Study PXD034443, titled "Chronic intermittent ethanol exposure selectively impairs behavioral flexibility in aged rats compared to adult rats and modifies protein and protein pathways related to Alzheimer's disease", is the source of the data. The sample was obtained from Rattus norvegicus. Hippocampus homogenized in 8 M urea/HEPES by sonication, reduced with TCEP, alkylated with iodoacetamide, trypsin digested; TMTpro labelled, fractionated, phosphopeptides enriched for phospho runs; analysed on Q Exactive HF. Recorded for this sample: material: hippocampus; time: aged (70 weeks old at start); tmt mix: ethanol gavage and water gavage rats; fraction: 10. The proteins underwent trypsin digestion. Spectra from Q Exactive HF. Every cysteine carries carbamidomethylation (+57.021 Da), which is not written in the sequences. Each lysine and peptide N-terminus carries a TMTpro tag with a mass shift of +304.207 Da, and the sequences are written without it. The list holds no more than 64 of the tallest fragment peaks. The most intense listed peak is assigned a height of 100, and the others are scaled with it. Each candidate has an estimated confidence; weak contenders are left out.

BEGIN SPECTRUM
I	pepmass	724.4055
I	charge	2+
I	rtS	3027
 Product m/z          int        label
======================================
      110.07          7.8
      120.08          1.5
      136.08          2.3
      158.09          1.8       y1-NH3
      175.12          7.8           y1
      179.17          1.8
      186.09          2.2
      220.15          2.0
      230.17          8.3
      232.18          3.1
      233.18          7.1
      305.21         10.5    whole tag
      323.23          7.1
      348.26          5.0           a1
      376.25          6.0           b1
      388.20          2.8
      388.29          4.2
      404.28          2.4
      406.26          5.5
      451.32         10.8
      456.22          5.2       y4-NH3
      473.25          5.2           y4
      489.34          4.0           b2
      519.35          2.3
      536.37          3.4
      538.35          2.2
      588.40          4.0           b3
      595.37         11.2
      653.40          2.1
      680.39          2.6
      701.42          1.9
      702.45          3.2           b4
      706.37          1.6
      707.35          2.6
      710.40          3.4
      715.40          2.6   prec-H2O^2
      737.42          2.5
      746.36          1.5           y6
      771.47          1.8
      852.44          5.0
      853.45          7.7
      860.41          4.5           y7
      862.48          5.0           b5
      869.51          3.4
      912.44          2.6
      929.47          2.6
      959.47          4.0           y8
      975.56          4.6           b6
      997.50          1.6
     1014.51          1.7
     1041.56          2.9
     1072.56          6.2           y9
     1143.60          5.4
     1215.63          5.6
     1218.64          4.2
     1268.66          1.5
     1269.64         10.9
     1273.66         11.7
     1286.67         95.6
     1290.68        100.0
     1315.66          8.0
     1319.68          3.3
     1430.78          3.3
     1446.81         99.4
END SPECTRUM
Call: ALVNCLPSNR - high, 90%
PTMs: only the fixed ones
Molecular formula: C55[13C]7H107N17[15N]2O18S
Mass error: +1.8 ppm
Matched intensity: 14%
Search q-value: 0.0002
Order not shown by the fragments: P7-N9